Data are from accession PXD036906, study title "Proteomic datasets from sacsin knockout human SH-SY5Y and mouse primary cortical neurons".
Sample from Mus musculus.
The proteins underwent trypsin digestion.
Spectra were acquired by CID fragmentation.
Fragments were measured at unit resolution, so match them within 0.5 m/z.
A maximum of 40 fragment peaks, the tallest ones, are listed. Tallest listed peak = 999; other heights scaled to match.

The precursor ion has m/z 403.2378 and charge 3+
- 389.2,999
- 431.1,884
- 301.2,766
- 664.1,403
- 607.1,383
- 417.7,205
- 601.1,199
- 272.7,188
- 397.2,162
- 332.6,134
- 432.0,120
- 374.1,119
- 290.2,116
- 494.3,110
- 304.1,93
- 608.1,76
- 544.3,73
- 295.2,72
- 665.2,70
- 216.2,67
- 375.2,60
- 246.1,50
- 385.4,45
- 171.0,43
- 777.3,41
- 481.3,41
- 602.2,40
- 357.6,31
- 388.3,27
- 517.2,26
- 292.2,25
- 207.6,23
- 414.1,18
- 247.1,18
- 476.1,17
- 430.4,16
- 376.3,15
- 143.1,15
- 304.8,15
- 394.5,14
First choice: [TMT6plex]-YTIGLGQAR
P(correct): 99%
Modified residues: a TMT 6/10/11-plex tag on the N-terminus; Theoretical neutral mass: 1206.6924 Da; Precursor error: -0.7 ppm; Bonds covered: 7 of 8; From protein: Hydroxymethylglutaryl-CoA synthase, cytoplasmic (Hmgcs1, Q8JZK9); Protein positions: 47-55; Precursor neutral mass: 1206.692 Da; Order not fixed by the main ion series: Y1-T2
Fragment matches:
* 216.2 = y_4++
* 246.1 = y_2
* 272.7 = y_5++
* 301.2 = y_6++
* 304.1 = b_3++
* 332.6 = b_4++
* 357.6 = y_7++
* 374.1 = y_3
* 389.2 = b_5++
* 397.2 = p-H2O+++
* 417.7 = b_6++
* 431.1 = y_4
* 432.0 = y_4 isotope
* 494.3 = b_2
* 517.2 = b_8++
* 544.3 = y_5
* 601.1 = y_6
* 602.2 = y_6 isotope
* 607.1 = b_3
* 608.1 = b_3 isotope
* 664.1 = b_4
* 665.2 = b_4 isotope
* 777.3 = b_5